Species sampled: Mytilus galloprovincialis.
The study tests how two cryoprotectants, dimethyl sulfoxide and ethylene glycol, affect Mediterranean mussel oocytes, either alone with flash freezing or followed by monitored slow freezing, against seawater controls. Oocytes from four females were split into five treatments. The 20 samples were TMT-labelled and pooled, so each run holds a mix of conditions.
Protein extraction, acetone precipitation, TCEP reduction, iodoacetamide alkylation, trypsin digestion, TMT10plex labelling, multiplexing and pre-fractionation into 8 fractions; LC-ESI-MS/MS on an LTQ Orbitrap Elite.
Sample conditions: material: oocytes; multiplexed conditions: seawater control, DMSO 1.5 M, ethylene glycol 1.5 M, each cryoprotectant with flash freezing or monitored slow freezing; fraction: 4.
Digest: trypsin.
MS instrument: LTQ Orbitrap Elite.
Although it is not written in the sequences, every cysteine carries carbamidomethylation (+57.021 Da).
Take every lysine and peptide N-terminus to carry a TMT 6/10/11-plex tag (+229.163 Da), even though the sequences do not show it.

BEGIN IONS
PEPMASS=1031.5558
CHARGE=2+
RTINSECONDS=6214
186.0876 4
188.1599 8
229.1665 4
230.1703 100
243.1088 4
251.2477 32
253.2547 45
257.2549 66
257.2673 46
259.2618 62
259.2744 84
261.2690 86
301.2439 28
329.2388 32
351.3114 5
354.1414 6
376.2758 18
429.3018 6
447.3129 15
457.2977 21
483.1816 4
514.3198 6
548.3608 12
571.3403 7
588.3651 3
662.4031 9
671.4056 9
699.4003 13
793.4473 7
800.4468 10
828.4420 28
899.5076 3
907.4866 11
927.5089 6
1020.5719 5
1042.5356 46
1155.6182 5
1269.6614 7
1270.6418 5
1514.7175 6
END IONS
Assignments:
mz,ion
376.2758,y(1)
447.3129,y(2)
548.3608,y(3)
662.4031,y(4)
793.4473,y(5)
907.4866,y(6)
1020.5719,y(7)
329.2388,b(1)
457.2977,b(2)
514.3198,b(3)
571.3403,b(4)
699.4003,b(5)
828.4420,b(6)
927.5089,b(7)
1042.5356,b(8)
1155.6182,b(9)
1269.6614,b(10)
301.2439,a(1)
429.3018,a(2)
671.4056,a(5)
800.4468,a(6)
243.1088,int QGG
230.1703,whole tag
Proposed peptide: VQGGQEVDINMNTAK (secure, 99%)
Modified residues: only the fixed ones; Molecular formula: C81[13C]8H150N22[15N]2O29S; Monoisotopic mass: 2061.0930 Da; Precursor mass error: +1.9 ppm; Cleavages seen: 14 of 14; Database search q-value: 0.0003; Protein's organism: Mytilus galloprovincialis; Measured neutral mass: 2061.097 Da